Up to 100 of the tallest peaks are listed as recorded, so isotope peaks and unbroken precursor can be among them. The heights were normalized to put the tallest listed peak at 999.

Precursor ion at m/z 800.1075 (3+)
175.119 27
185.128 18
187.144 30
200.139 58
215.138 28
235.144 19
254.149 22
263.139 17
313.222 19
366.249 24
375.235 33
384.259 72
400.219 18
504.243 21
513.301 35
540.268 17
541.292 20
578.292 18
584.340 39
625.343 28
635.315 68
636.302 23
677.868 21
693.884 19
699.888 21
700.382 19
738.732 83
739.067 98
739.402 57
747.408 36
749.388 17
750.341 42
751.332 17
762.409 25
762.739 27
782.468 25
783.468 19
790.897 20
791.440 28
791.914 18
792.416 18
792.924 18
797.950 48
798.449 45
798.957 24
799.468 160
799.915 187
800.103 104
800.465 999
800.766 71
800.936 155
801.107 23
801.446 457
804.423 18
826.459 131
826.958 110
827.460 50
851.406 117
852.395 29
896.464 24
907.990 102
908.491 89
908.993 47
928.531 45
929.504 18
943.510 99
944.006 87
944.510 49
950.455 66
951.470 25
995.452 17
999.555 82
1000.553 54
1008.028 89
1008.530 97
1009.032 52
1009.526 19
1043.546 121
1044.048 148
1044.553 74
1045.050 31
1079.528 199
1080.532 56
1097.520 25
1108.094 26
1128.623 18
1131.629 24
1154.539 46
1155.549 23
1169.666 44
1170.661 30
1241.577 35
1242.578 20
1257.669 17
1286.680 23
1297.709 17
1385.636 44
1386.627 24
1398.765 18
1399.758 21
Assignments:
ion	m/z
y1 +R	175.119
y3 +LS	375.235
y8	928.531
y9 +A	999.555
y11 +GI	1169.666
y12 +Q	1297.709
y13 +T	1398.765
y13(2+)	699.888
y15(2+) +PV	797.950
y16(2+) +G	826.459
y17(2+) +Y	907.990
y18(2+) +A	943.510
y19(2+) +E	1008.028
y20(2+) +A	1043.546
y21(3+) +K	738.732
y22(3+) +A	762.409
b2 +LA	185.128
b3 +K	313.222
b4 +A	384.259
b5 +E	513.301
b6 +A	584.340
b7 +Y	747.408
b8 +G	804.423
b13	1286.680
b14 +I	1399.758
b4-H2O	366.249
b16-NH3(2+)	791.440
precursor(3+)	800.103
int(AK)	200.139
int(GPV)	254.149
int(AKAE)	400.219
y21(3+) iso1	739.067
y21(3+) iso2	739.402
y22(3+) iso1	762.739
y15(2+) iso1	798.449
y15(2+) iso2	798.957
y16(2+) iso1	826.958
y16(2+) iso2	827.460
y17(2+) iso1	908.491
y17(2+) iso2	908.993
y18(2+) iso1	944.006
y18(2+) iso2	944.510
y9 iso1	1000.553
y19(2+) iso1	1008.530
y19(2+) iso2	1009.032
y19(2+) iso3	1009.526
y20(2+) iso1	1044.048
y20(2+) iso2	1044.553
y20(2+) iso3	1045.050
y11 iso1	1170.661
Proposed peptide: LAKAEAYGPVTQGIAKPVNDLSR (99%)
Modified residues: none; Formula: C106H176N30O33; Theoretical neutral mass: 2397.3016 Da; Error: -0.4 ppm; Explained intensity: 44%; Backbone bonds with an ion: 16 of 22; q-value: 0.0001; Measured neutral mass: 2397.301 Da

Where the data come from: Cleavage enzyme: trypsin.